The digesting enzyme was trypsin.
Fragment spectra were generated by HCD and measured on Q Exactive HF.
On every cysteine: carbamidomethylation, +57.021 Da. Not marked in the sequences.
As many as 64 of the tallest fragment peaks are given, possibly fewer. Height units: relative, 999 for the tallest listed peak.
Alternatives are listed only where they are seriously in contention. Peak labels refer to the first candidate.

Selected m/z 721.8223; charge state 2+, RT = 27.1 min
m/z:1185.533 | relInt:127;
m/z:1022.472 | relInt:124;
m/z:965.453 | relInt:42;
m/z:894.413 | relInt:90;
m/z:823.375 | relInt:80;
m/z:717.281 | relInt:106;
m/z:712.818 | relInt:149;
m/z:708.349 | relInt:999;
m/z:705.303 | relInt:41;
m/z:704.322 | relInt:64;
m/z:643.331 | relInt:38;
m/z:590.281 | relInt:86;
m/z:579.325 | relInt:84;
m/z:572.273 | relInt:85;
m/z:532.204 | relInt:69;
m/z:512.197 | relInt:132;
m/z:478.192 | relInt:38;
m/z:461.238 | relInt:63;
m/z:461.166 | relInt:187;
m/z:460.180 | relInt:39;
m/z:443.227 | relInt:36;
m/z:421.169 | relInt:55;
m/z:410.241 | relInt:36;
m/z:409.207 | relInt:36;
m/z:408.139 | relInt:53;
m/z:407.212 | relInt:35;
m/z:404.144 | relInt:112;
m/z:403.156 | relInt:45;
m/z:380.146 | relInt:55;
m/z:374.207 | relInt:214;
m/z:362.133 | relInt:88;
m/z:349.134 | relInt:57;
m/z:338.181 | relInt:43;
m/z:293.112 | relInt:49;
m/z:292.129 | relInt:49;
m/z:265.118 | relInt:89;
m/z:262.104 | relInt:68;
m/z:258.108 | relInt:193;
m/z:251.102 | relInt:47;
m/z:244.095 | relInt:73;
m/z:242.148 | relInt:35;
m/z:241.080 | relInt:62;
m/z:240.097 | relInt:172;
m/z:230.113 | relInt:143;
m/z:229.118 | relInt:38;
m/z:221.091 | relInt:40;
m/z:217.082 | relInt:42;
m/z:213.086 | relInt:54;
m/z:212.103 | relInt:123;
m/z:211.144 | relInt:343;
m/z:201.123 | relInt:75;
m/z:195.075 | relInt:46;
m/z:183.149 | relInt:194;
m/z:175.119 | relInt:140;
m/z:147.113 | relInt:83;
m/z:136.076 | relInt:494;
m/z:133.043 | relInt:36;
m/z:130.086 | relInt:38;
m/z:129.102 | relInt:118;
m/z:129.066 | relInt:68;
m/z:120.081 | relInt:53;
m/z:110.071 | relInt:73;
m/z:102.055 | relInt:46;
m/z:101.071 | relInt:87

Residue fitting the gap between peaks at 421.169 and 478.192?
Gap of 57.023 observed, consistent with residue mass 57.021 for glycine (G).

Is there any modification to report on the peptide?
No reportable modification.

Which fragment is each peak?
y1 +R at 175.119; y6 at 708.349; y7 +D at 823.375; y8 +A at 894.413; y9 +A at 965.453; y10 +G at 1022.472; y11 +Y at 1185.533; b2 +QE at 258.108; b3 +Y at 421.169; b4 +G at 478.192; b2-H2O at 240.097; b2-NH3 at 241.080; b3-H2O at 403.156; b3-NH3 at 404.144; b4-H2O at 460.180; b4-NH3 at 461.166; b5-NH3 at 532.204; b7-H2O at 717.281; a1 at 101.071; a2 at 230.113; parent-H2O^2+ at 712.818; int(GA) at 129.066; int(DP) at 213.086; int(YG) at 221.091; int(EY-CO) at 265.118; int(YGA) at 292.129; int(EY) at 293.112; immonium E at 102.055; immonium F at 120.081; immonium Y at 136.076

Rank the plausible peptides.
QEYGAADPGFTMR
Est. probability: 0.99
Other contenders: -

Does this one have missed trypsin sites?
The peptide contains none.

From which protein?
Leucine-rich repeat and calponin homology domain-containing protein 2 (LRCH2, Q5VUJ6), residues 624 to 636.